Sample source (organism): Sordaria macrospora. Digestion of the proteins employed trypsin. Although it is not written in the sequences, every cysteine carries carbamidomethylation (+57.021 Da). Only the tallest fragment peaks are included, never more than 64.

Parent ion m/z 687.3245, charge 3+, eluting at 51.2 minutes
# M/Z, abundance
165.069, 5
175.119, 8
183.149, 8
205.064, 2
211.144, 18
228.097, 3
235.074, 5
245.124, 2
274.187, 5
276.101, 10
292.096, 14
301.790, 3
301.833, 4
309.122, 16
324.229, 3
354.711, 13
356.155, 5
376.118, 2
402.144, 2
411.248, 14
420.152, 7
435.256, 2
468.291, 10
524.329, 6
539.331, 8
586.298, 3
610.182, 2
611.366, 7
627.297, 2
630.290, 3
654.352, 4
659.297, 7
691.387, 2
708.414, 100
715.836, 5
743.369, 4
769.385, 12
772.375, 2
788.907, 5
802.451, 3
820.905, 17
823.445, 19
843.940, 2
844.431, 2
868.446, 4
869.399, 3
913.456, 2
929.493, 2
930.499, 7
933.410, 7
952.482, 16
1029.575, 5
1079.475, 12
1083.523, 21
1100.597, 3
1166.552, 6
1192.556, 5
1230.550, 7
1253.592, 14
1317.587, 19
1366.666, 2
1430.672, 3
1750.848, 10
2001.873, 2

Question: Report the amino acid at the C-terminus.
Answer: Arginine, symbol R.

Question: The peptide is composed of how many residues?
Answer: Number of residues: 18.

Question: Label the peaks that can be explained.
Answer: 175.119 = y1, 274.187 = y2, 411.248 = y3, 524.329 = y4, 611.366 = y5, 708.414 = y6, 354.711 = y6 2+, 823.445 = y7, 952.482 = y8, 1083.523 = y9, 1230.550 = y10, 1317.587 = y11, 659.297 = y11 2+, 1430.672 = y12, 715.836 = y12 2+, 772.375 = y13 2+, 820.905 = y14 2+, 292.096 = b3, 420.152 = b4, 630.290 = b6, 743.369 = b7, 691.387 = y6-NH3, 1166.552 = y10-CH4SO, 1253.592 = y11-CH4SO, 627.297 = y11-CH4SO 2+, 1366.666 = y12-CH4SO, 788.907 = y14-CH4SO 2+, 1750.848 = y15-H2O, 228.097 = b3-CH4SO, 356.155 = b4-CH4SO, 402.144 = b4-H2O, 183.149 = int PL-CO, 205.064 = int GM[Oxidation], 211.144 = int PL, 235.074 = int SM[Oxidation], 276.101 = int M[Oxidation]Q, 324.229 = int PLI, 376.118 = int MED

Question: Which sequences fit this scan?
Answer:
1) SGM[Oxidation]QPLISM[Oxidation]MEDPSLHVR (confidence 90%)
2) SGM[Oxidation]QPLISMM[Oxidation]EDPSLHVR (confidence 5%)
Positional isomers that this scan does not fully resolve.

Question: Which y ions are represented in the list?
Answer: y1, y2, y3, y4, y5, y6, y7, y8, y9, y10, y11, y12, y13 and y14.

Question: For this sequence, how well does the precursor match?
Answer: With a calculated m/z of 687.3252, the error comes to -1.0 ppm.